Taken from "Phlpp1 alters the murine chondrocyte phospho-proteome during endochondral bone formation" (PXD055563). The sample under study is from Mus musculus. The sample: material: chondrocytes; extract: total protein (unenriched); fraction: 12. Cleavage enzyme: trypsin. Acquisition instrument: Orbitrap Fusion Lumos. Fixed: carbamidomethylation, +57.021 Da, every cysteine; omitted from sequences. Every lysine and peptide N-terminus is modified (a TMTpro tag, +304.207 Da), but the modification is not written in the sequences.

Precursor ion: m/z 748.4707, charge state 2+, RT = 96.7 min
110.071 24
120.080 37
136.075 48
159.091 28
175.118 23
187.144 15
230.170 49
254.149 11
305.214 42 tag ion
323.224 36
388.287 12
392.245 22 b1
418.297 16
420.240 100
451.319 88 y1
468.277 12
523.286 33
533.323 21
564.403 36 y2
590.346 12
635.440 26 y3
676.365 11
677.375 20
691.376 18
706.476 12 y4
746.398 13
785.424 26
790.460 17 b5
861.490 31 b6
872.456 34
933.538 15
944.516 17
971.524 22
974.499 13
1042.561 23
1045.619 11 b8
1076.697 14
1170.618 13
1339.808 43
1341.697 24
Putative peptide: SLAP(+15.99)TAAIK [more likely than not, 70%]
Measured neutral mass: 1494.927 Da